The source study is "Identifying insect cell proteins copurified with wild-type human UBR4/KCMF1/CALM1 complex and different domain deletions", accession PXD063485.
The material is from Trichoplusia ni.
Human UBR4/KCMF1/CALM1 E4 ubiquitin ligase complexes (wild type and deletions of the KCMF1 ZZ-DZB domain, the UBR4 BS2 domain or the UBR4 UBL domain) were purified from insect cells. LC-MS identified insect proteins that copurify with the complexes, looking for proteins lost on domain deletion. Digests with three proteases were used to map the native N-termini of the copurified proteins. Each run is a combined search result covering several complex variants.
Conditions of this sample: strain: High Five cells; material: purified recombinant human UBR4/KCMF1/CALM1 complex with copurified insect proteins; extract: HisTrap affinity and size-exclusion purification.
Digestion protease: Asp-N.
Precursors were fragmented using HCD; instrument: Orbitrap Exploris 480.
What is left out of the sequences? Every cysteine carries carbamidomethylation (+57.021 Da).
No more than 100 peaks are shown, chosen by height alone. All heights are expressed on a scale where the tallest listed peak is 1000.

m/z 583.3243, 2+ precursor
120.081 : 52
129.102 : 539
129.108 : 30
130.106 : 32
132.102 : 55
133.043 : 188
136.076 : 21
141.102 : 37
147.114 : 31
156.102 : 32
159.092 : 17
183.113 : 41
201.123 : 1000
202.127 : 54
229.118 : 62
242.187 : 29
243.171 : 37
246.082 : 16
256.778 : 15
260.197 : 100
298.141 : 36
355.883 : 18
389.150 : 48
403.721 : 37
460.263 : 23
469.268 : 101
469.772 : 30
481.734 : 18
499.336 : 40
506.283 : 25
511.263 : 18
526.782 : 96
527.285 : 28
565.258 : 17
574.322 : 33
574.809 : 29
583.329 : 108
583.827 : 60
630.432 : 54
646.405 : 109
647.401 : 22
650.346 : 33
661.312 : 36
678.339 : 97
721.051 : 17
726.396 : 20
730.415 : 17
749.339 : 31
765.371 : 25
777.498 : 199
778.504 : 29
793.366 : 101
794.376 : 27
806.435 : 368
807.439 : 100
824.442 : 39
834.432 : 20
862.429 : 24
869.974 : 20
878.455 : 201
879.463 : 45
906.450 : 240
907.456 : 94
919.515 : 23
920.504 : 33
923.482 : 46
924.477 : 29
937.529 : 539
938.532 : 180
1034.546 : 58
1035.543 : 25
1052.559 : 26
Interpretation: DICFRTLKL - 0.98
Mods: only the fixed ones | Molecular formula: C52H88N14O14S | Calculated monoisotopic mass: 1164.6325 Da | Precursor error: +1.3 ppm | Matched intensity: 62% | Bonds covered: 6 of 8 | Measured neutral mass: 1164.634 Da | Residues the ladder does not order: D1-I2, R5-T6
Assignments:
| m/z | ion |
|---|---|
| 132.102 | y1 |
| 260.197 | y2 |
| 630.432 | y5 |
| 777.498 | y6 |
| 937.529 | y7 |
| 469.268 | y7^2 |
| 229.118 | b2 |
| 389.150 | b3 |
| 793.366 | b6 |
| 906.450 | b7 |
| 1034.546 | b8 |
| 242.187 | y2-H2O |
| 243.171 | y2-NH3 |
| 919.515 | y7-H2O |
| 920.504 | y7-NH3 |
| 460.263 | y7-H2O^2 |
| 201.123 | a2 |
| 765.371 | a6 |
| 878.455 | a7 |
| 574.322 | precursor-H2O^2 |
| 574.809 | precursor-NH3^2 |
| 499.336 | int RTLK |
| 565.258 | int CFRT |
| 120.081 | Imm-F |
| 133.043 | Imm-C(cam) |
| 202.127 | a2+i |
| 469.772 | y7^2+i |
| 778.504 | y6+i |
| 794.376 | b6+i |
| 879.463 | a7+i |
| 907.456 | b7+i |
| 938.532 | y7+i |
| 1035.543 | b8+i |